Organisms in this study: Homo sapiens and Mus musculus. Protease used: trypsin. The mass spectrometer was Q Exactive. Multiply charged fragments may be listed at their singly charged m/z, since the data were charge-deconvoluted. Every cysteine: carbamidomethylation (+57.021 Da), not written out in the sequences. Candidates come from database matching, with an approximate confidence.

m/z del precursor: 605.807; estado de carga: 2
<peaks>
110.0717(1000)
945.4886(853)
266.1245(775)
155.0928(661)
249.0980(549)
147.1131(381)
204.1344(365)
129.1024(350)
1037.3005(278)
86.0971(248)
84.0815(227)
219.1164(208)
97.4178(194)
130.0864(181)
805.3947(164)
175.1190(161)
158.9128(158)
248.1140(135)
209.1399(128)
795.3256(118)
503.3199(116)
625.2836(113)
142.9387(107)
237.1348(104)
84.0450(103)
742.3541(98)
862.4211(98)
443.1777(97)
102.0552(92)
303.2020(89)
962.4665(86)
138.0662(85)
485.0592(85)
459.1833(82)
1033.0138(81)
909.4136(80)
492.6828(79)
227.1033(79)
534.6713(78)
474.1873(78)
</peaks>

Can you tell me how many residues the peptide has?
It contains 11 residues.

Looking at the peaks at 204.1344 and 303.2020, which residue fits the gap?
Subtraction gives 99.0676, which matches the residue mass of valine (V) (99.0684).

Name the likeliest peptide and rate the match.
{"HQPESESLVGK": "near certain, 99%"}

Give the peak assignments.
y1 = 147.1131 | y2 = 204.1344 | y3 = 303.2020 | y5 = 503.3199 | y9 = 945.4886 | b2 = 266.1245 | b7 = 795.3256 | y1-H2O = 129.1024 | y1-NH3 = 130.0864 | b2-H2O = 248.1140 | b2-NH3 = 249.0980 | internal PE = 227.1033 | internal PESE = 443.1777 | Imm-E-H2O = 84.0450 | Imm-K-NH3 = 84.0815 | Imm-L/I = 86.0971 | Imm-E = 102.0552 | Imm-H = 110.0717